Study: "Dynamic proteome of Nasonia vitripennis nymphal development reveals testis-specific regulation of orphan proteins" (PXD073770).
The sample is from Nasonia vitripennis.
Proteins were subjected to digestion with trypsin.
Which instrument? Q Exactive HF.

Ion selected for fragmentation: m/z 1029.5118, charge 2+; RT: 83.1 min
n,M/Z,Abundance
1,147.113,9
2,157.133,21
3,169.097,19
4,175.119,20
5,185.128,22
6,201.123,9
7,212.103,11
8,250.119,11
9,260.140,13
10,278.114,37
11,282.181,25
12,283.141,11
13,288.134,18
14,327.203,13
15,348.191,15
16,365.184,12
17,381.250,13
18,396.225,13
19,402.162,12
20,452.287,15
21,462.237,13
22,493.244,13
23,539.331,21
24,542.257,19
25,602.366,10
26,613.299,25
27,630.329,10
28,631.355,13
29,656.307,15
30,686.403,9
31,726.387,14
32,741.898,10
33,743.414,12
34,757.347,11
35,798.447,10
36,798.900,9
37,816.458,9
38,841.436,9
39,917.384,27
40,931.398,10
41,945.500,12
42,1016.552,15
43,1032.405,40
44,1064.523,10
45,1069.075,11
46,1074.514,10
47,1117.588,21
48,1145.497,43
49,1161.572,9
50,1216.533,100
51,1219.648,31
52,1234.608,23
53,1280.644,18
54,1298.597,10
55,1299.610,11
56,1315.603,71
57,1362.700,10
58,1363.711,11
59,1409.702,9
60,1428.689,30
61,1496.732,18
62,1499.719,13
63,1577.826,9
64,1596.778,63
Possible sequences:
  ALYNPALVAIDC(cam)TYQSMK (high, 90%)
Modified residues: carbamidomethylation on C12
Formula: C91H144N22O28S2
Mass error: +6.2 ppm
Backbone bonds with an ion: 15 of 17
Measured neutral mass: 2057.009 Da
Residues whose order the peaks leave open: A1-L2, S16-M17
Explained peaks: 147.113 y1 | 365.184 y3 | 493.244 y4 | 656.307 y5 | 757.347 y6 | 917.384 y7 | 1032.405 y8 | 1145.497 y9 | 1216.533 y10 | 1315.603 y11 | 1428.689 y12 | 1499.719 y13 | 1596.778 y14 | 798.900 y14(2+) | 185.128 b2 | 348.191 b3 | 462.237 b4 | 630.329 b6 | 743.414 b7 | 542.257 b5-17 | 613.299 b6-17 | 726.387 b7-17 | 157.133 a2 | 169.097 int. PA | 212.103 int. NP | 250.119 int. YN-28 | 278.114 int. YN | 282.181 int. PAL | 283.141 int. NPA | 381.250 int. PALV | 396.225 int. NPAL | 452.287 int. PALVA